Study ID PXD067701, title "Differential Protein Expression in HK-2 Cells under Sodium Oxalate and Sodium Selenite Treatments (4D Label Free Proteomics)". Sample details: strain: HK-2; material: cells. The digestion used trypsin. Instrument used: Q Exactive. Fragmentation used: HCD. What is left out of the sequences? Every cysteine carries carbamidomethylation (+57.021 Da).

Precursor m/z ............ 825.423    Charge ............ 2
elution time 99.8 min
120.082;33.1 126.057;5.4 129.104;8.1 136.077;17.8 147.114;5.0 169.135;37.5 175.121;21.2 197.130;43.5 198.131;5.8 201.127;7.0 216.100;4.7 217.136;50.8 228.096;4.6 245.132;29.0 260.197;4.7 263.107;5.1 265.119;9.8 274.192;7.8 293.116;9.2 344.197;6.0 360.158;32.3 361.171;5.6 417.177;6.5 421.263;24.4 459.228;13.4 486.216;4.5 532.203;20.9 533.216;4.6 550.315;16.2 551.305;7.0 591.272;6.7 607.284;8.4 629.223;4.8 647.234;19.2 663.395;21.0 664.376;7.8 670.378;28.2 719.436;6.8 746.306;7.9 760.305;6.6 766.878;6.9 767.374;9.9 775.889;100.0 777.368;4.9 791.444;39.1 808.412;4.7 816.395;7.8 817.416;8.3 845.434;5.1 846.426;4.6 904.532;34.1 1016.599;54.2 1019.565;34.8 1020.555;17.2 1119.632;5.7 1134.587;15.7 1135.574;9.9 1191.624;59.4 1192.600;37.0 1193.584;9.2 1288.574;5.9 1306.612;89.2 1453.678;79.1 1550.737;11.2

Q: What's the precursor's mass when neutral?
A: The calculation (m/z − 1.00728) × 2 returns 1648.831 Da.

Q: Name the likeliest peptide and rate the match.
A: VPFDGDDIQLEFVR
Match probability: 99%
Other candidates: -

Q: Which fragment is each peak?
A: y1 = 175.121; y2 = 274.192; y3 = 421.263; y5 = 663.395; y6 = 791.444; y7 = 904.532; y8 = 1019.565; y9 = 1134.587; y10 = 1191.624; y11 = 1306.612; y12 = 1453.678; y13 = 1550.737; y13++ = 775.889; b2 = 197.130; b3 = 344.197; b4 = 459.228; b7 = 746.306; y13-H2O++ = 766.878; y13-NH3++ = 767.374; a2 = 169.135; parent-H2O++ = 816.395; PF-CO internal = 217.136; PF internal = 245.132; FD internal = 263.107; PFD internal = 360.158; PFDGDD internal = 647.234; imm F = 120.082